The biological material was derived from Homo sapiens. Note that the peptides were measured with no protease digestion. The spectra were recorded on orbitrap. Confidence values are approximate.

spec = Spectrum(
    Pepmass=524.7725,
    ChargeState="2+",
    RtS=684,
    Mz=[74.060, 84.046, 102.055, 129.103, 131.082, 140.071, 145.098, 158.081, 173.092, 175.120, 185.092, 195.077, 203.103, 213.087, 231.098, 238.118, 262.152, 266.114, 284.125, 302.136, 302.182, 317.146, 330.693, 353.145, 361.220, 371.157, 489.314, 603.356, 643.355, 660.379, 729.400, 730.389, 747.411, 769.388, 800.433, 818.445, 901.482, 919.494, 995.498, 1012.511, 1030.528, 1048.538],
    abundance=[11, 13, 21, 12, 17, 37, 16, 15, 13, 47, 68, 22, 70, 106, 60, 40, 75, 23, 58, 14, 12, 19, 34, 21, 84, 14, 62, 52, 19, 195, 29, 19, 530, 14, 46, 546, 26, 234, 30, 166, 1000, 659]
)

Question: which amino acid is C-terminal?
Arginine (R).

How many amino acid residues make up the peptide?
Number of residues: 10.

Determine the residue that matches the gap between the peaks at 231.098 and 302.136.
Gap: 71.038 | Match: alanine (A) | Residue mass: 71.037

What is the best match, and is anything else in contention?
ETASGNKVSR
Match probability: 99%
Alternative assignments: none

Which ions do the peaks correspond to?
* 175.120 = y1
* 262.152 = y2
* 361.220 = y3
* 489.314 = y4
* 603.356 = y5
* 302.182 = y5^2+
* 660.379 = y6
* 330.693 = y6^2+
* 747.411 = y7
* 818.445 = y8
* 919.494 = y9
* 231.098 = b2
* 302.136 = b3
* 643.355 = y6-NH3
* 729.400 = y7-H2O
* 730.389 = y7-NH3
* 800.433 = y8-H2O
* 901.482 = y9-H2O
* 213.087 = b2-H2O
* 284.125 = b3-H2O
* 371.157 = b4-H2O
* 769.388 = b8-H2O
* 102.055 = a1
* 203.103 = a2
* 1048.538 = precursor
* 145.098 = internal-TA-CO
* 173.092 = internal-TA
* 317.146 = internal-TASG
* 74.060 = T immonium
* 84.046 = E-H2O immonium

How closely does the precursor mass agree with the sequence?
Compared with the calculated m/z (524.7727), the error amounts to -0.4 ppm.

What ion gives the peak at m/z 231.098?
Peak at m/z 231.098, assigned b2: the first 2 residues (ET), charge 1+.

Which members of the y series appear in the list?
y1, y2, y3, y4, y5, y6, y7, y8 and y9.

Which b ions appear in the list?
b2 and b3.